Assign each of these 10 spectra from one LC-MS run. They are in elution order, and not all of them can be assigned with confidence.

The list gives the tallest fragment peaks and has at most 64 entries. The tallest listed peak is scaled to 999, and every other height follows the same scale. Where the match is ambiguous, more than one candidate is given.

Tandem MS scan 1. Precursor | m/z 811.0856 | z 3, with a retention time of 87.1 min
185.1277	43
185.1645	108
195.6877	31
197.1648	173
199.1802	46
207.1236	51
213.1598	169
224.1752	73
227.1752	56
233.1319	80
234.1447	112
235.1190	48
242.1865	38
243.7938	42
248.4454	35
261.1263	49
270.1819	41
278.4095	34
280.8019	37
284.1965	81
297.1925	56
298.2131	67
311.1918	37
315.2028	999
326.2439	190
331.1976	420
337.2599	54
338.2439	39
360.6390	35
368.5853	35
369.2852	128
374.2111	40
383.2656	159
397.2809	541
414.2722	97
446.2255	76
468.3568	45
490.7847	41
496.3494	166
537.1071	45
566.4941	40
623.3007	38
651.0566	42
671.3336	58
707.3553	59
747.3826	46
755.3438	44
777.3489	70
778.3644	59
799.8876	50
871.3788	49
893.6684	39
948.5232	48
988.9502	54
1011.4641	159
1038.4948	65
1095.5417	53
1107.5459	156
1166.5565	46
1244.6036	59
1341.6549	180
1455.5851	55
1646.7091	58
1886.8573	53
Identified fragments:
mz,ion
224.1752,b2-18
234.1447,y2
242.1865,b2
326.2439,internal IIV
331.1976,y3
337.2599,b3-18
338.2439,b3-17
446.2255,y4
671.3336,y14(2+)
1038.4948,y22(2+)
1107.5459,y12
1244.6036,y13
1341.6549,y14
Suggested sequence: KIIVDTYGGAAPHGGGAFSGKDPSK as its M+1 isotope
Certainty: good, 90%
Formula: C108H168N30O34 | Calculated monoisotopic mass: 2429.2339 Da | Protein's organism: Chlorobaculum tepidum | Neutral mass: 2430.235 Da (M+1 peak)

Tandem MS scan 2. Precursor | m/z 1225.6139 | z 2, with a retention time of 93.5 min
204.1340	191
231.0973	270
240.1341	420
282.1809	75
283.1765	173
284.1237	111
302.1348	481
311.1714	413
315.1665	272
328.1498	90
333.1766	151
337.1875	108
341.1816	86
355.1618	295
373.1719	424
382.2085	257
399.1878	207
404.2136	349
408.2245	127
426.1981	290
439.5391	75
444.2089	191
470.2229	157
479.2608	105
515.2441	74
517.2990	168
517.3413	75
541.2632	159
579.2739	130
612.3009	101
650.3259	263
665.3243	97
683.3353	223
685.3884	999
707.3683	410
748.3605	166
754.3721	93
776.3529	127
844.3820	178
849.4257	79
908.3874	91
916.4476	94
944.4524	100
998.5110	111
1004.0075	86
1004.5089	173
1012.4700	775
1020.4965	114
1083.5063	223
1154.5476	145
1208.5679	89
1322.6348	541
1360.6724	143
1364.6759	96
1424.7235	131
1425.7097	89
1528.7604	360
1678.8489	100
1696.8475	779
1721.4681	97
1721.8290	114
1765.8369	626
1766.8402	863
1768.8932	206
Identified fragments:
mz,ion
204.1340,y2
231.0973,b2
240.1341,internal AAP
282.1809,internal PAL
284.1237,b3-18
302.1348,b3
311.1714,internal AAAP
315.1665,y3-18
333.1766,y3
337.1875,internal APAP
341.1816,internal PAAT
355.1618,b4-18
373.1719,b4
404.2136,y4
408.2245,internal PAAAP
426.1981,b5-18
444.2089,b5
479.2608,internal PAAAPA
517.2990,y5
541.2632,b6
612.3009,b7
665.3243,b8-18
683.3353,b8
685.3884,y7
754.3721,b9
1004.0075,y22(2+)
1004.5089,y22(2+) isotope
1020.4965,y10
1360.6724,y14
1528.7604,y16
1678.8489,y18-18
1696.8475,y18
1765.8369,b20
1766.8402,b20 isotope
Suggested sequence: TEAAAPAAAPAPAPAATPTDPALAEGK plus a sodium ion in place of a proton (+21.982 Da), site not determined
Certainty: good, 90%
Protein's organism: Chlorobaculum tepidum | Neutral mass: 2449.213 Da

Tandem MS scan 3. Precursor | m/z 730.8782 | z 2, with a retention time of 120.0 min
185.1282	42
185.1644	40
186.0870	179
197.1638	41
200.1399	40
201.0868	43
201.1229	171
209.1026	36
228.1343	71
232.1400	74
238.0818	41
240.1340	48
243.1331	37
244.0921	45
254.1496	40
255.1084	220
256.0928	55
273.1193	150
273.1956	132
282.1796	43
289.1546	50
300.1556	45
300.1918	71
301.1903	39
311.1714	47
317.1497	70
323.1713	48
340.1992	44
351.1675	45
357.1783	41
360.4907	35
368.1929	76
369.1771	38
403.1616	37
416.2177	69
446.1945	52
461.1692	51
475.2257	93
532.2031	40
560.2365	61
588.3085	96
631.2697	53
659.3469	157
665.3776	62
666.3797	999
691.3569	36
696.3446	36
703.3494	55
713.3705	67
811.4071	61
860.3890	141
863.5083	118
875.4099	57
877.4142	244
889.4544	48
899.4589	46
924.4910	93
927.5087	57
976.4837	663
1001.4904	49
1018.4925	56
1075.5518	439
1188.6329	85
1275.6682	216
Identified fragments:
mz,ion
185.1282,internal AI
186.0870,b2
200.1399,internal IN-28
201.1229,internal SL
228.1343,internal IN
232.1400,y2
244.0921,internal NE
255.1084,b3-18
256.0928,b3-17
273.1193,b3
282.1796,internal SLV-18
300.1918,internal SLV
357.1783,internal INE
368.1929,b4-18
369.1771,b4-17
475.2257,y4
588.3085,y5
659.3469,y6
860.3890,y7-17
877.4142,y7
976.4837,y8
1075.5518,y9
1188.6329,y10
1275.6682,y11
Suggested sequence: GQSLVVW(diox)AINEGR
Certainty: good, 90%
Formula: C63H101N19O21 | Calculated monoisotopic mass: 1459.7419 Da | Protein's organism: Chlorobaculum tepidum | Neutral mass: 1459.742 Da

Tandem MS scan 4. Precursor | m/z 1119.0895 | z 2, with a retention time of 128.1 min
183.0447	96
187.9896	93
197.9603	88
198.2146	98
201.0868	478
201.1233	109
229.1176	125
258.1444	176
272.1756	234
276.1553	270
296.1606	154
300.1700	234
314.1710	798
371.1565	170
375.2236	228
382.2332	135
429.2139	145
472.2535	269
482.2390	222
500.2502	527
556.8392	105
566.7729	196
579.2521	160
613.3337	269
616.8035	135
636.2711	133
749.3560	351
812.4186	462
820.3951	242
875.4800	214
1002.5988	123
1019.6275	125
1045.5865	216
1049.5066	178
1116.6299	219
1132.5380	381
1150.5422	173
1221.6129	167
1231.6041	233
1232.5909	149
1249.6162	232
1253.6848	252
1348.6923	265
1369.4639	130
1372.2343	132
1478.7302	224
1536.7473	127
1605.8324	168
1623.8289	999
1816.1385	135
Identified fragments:
mz,ion
201.0868,b2
201.1233,internal TV
229.1176,internal VE
258.1444,y2-18
272.1756,internal LW-28
276.1553,y2
296.1606,b3-18
300.1700,internal LW
314.1710,b3
371.1565,internal PGTD
375.2236,y3
472.2535,a4
482.2390,b4-18
500.2502,b4
579.2521,internal PGTDHA
613.3337,b5
812.4186,y16(2+)
875.4800,y8
1045.5865,y10
1116.6299,y11
1253.6848,y12
1605.8324,y16-18
1623.8289,y16
Suggested sequence: EALWLPGTDHAGIATQTVVEK as its M+1 isotope
Certainty: firm, 99%
Formula: C100H158N26O32 | Calculated monoisotopic mass: 2235.1535 Da | Protein's organism: Chlorobaculum tepidum | Neutral mass: 2236.164 Da (M+1 peak)

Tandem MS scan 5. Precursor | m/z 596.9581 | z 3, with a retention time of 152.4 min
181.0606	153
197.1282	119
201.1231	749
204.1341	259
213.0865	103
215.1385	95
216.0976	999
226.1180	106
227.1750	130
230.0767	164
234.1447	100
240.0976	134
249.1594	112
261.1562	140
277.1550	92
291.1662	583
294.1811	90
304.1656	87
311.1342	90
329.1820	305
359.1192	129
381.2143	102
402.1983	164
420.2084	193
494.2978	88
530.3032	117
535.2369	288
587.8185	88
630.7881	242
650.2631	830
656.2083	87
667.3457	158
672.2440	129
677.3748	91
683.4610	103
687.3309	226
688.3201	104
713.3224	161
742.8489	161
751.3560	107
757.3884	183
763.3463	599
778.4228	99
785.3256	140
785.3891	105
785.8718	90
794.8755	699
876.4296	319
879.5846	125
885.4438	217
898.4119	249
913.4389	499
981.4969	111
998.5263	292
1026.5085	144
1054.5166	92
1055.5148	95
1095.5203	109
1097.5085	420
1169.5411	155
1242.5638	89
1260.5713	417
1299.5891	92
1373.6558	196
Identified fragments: -
Suggested sequence: unknown
Neutral mass: 1787.852 Da

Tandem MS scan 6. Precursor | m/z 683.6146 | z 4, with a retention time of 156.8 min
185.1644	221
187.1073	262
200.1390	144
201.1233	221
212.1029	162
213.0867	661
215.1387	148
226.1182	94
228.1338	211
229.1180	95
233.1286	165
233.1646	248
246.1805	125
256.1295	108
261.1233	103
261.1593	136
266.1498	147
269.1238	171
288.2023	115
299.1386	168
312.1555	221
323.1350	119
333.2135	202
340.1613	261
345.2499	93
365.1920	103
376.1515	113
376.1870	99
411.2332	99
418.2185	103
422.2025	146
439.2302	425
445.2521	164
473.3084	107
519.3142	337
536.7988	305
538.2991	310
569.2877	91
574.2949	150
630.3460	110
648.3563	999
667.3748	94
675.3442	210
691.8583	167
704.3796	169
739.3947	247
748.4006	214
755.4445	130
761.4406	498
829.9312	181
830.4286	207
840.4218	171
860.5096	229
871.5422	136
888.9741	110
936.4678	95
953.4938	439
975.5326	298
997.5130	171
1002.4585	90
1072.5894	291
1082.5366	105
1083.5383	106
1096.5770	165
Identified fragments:
mz,ion
200.1390,a2
228.1338,b2
246.1805,y2
312.1555,internal PDV
333.2135,y3
365.1920,b3
376.1515,internal YPD
519.3142,y5
536.7988,y10(2+)
630.3460,y6-18
648.3563,y6
691.8583,b12(2+)
739.3947,b13-18(2+)
748.4006,b13(2+)
761.4406,y7
829.9312,b14(2+)
830.4286,b14(2+) isotope
860.5096,y8
975.5326,y9
997.5130,b8
1072.5894,y10
1096.5770,b9
Suggested sequence: NIHDEKFLVQGTLYPDVIESVSVK as its M+1 isotope
Certainty: firm, 99%
Formula: C124H196N30O39 | Calculated monoisotopic mass: 2729.4276 Da | Protein's organism: Chlorobaculum tepidum | Neutral mass: 2730.429 Da (M+1 peak)

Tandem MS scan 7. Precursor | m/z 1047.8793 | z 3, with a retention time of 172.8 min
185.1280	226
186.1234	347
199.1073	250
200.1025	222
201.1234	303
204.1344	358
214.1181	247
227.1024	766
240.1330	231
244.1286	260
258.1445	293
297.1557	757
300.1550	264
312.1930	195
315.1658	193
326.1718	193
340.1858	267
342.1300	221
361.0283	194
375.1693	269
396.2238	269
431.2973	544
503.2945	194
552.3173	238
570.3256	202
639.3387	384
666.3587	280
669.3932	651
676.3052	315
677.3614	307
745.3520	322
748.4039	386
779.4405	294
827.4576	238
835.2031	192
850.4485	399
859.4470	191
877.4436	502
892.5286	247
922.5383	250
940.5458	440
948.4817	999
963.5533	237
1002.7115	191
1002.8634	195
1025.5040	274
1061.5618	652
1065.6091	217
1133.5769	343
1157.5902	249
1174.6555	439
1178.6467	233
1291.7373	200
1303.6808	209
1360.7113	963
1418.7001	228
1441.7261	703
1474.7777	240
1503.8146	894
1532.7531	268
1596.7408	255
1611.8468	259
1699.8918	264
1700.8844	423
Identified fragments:
mz,ion
185.1280,internal IA
186.1234,y2-18
199.1073,internal PE-28
200.1025,internal AQ
201.1234,internal IS
204.1344,y2
227.1024,internal PE
240.1330,b2-18
244.1286,internal DK
258.1445,b2
300.1550,internal EIG
340.1858,internal PEI
342.1300,internal DPE
375.1693,internal MDK
431.2973,y4
552.3173,b5-18
570.3256,b5
639.3387,internal PEIGEL
669.3932,b6
677.3614,y6
748.4039,y7
827.4576,b8
850.4485,y16(2+)
877.4436,y8
922.5383,b9-18
940.5458,b9
948.4817,y9
1061.5618,y10
1157.5902,y22(2+)
1174.6555,y11
1303.6808,y12
1360.7113,y13
1441.7261,b14
1699.8918,y16
1700.8844,y16 isotope
Suggested sequence: KEIAQVGTISANNDPEIGELIAEAMDKVGK as its M+1 isotope
Certainty: firm, 99%
Formula: C134H226N36O48S | Calculated monoisotopic mass: 3139.6071 Da | Protein's organism: Chlorobaculum tepidum | Neutral mass: 3140.616 Da (M+1 peak)

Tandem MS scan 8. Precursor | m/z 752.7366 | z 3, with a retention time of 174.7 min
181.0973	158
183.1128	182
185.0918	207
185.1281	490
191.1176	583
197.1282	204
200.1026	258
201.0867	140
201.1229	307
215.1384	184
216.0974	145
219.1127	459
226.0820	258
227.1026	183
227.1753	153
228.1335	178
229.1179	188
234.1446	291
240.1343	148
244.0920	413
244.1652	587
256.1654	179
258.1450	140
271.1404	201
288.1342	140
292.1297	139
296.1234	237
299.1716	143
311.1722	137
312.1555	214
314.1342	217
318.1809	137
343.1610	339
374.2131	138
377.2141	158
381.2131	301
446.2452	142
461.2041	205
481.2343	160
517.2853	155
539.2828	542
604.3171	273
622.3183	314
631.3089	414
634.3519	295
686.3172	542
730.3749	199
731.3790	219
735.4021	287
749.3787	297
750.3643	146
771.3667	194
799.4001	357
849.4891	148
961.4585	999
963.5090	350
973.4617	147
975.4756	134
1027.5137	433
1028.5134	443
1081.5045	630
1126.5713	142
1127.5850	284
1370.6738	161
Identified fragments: -
Suggested sequence: unassigned
Neutral mass: 2255.188 Da

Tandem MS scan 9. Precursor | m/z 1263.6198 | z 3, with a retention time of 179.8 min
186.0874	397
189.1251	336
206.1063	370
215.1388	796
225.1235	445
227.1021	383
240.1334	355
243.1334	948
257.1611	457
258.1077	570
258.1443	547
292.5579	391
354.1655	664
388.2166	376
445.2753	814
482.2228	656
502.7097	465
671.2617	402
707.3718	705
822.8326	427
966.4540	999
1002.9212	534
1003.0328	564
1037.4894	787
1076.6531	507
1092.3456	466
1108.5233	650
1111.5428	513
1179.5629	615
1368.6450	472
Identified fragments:
mz,ion
186.0874,internal NA
215.1388,a2
225.1235,b2-18
243.1334,b2
257.1611,y2-18
258.1077,internal EQ
258.1443,y2-17
354.1655,b3-18
445.2753,y4
482.2228,b4-18
707.3718,y6
966.4540,y9
1037.4894,y10
1108.5233,y11
1179.5629,y12
Suggested sequence: ELEQLEQAIAEAEERQEAINAELAAAGSDFDAVQK as its M+2 isotope
Certainty: tentative, 55%
Neutral mass: 3787.838 Da (M+2 peak)

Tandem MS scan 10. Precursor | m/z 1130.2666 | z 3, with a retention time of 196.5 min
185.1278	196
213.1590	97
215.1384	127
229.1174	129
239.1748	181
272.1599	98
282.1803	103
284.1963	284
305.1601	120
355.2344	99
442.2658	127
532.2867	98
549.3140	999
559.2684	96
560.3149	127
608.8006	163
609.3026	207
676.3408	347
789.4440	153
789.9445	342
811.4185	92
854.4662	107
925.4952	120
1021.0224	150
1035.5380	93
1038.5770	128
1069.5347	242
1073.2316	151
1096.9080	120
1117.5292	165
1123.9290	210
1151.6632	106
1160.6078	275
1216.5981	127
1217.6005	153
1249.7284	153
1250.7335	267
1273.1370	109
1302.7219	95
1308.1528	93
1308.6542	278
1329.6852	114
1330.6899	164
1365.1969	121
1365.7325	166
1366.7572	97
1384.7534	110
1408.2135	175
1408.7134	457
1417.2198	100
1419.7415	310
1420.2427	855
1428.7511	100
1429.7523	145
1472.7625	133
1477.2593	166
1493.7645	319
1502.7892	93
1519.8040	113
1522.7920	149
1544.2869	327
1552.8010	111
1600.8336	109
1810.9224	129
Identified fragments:
mz,ion
284.1963,b3
305.1601,y2-17
442.2658,b5
532.2867,y4-17
549.3140,y4
789.4440,y13(2+)
789.9445,y13(2+) isotope
1249.7284,y10
1250.7335,y10 isotope
1472.7625,y24(2+)
Suggested sequence: VALTGLSIAEYFREEEGRDVLLFIDNIFR as its M+3 isotope
Certainty: tentative, 60%
Neutral mass: 3387.778 Da (M+3 peak)

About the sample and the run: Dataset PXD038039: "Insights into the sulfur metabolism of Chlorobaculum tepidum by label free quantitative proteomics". The sample is from Chlorobaculum tepidum TLS. Conditions of this sample: material: whole cell lysate; time: 20 hours post incubation. The digest was prepared with trypsin. Method used for fragmentation: HCD.